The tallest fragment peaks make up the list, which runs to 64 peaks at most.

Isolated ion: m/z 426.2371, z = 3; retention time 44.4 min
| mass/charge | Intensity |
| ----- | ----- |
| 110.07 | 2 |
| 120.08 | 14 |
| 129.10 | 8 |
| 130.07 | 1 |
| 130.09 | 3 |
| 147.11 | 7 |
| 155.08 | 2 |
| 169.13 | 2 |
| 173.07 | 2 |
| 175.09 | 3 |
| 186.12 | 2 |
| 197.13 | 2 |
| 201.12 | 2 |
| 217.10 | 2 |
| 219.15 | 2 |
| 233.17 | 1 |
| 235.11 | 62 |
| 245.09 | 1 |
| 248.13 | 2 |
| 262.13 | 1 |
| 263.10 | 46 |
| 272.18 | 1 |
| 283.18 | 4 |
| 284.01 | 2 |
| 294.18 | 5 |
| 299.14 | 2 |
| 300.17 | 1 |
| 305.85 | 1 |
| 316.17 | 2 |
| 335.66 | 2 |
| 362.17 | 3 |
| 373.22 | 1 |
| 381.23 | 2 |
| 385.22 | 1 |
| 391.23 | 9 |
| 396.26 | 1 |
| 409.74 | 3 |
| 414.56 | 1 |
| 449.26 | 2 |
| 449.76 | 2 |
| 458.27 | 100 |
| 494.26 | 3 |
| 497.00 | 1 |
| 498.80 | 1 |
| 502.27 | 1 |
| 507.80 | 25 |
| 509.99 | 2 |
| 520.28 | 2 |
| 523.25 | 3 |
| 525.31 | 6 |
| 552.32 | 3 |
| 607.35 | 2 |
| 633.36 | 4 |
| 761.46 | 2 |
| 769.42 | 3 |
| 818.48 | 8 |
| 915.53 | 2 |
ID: N[Deamidated]FVPGKIEPFK
Conf.: 0.99
Modifications: deamidation on N1
Formula: C62H93N13O16
Calculated monoisotopic mass: 1275.6863 Da
Mass error: +2.5 ppm
Explained intensity: 88%
Bonds covered: 9 of 10
Protein match: Ferredoxin-fold anticodon-binding domain-containing protein 1 (FDXACB1, Q9BRP7)
Organism: Homo sapiens
Marked peaks: 147.11: y1, 294.18: y2, 391.23: y3, 520.28: y4, 633.36: y5, 761.46: y6, 381.23: y6(2+), 818.48: y7, 409.74: y7(2+), 915.53: y8, 458.27: y8(2+), 305.85: y8(3+), 507.80: y9(2+), 263.10: b2, 362.17: b3, 129.10: y1-H2O, 130.09: y1-NH3, 373.22: y3-H2O, 502.27: y4-H2O, 449.26: y8-H2O(2+), 449.76: y8-NH3(2+), 498.80: y9-H2O(2+), 245.09: b2-H2O, 235.11: a2, 155.08: internal PG, 169.13: internal VP-CO, 186.12: internal GK, 197.13: internal VP, 283.18: internal PGK, 396.26: internal PGKI, 525.31: internal PGKIE, 120.08: imm. F

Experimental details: Sampled organism(s): Homo sapiens. Enzyme: trypsin. Spectra were acquired by HCD fragmentation.